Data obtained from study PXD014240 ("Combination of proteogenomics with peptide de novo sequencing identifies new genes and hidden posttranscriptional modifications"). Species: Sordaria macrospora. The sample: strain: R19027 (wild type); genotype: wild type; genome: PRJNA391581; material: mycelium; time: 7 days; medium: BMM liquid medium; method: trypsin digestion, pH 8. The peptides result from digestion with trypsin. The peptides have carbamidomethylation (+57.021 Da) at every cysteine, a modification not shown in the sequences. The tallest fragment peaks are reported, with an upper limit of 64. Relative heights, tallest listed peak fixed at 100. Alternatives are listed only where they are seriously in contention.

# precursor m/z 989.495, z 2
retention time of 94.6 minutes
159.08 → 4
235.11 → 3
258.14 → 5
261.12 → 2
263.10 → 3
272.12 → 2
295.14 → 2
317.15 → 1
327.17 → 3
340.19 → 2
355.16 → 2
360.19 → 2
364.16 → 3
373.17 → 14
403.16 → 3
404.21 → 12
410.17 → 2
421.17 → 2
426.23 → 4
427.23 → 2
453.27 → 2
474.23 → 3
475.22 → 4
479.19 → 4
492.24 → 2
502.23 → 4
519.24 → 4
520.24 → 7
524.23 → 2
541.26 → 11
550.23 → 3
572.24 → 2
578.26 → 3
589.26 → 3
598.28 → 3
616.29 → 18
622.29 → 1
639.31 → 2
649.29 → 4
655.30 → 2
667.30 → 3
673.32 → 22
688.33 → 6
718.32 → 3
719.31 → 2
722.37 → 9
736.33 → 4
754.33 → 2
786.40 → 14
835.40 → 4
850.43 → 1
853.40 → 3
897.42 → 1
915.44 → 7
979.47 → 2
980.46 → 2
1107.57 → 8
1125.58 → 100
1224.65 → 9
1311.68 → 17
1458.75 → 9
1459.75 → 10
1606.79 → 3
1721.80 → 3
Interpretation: TGVDFFSVPIELGPN(+0.98)GAEK, almost certain
Modifications: deamidation on N15
Chemical formula: C90H136N20O30
Cleavages seen: 13 of 18
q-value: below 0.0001
Source protein: Malate dehydrogenase (SMACR_07106, A0A8S8ZPP0)
Location: 272-290
Taxon: Sordaria macrospora
Observed mass: 1976.975 Da
Order taken from the database: T1-G2, P9-I10, G16-K19
Fragment matches: 159.08 b2+; 235.11 int FS; 258.14 b3+; 263.10 int DF; 272.12 int GVD; 295.14 int FF; 340.19 int PIE; 355.16 b4-H2O+; 373.17 b4+; 404.21 y4+; 410.17 int DFF; 453.27 int PIEL; 492.24 a5+; 502.23 b5-H2O+; 519.24 y5+; 520.24 b5+; 598.28 y6-H2O+; 616.29 y6+; 639.31 a6+; 649.29 b6-H2O+; 655.30 y7-H2O+; 667.30 b6+; 673.32 y7+; 736.33 b7-H2O+; 754.33 b7+; 786.40 y8+; 835.40 b8-H2O+; 853.40 b8+; 897.42 y9-H2O+; 915.44 y9+; 1107.57 y11-H2O+; 1125.58 y11+; 1224.65 y12+; 1311.68 y13+; 1458.75 y14+; 1459.75 b14+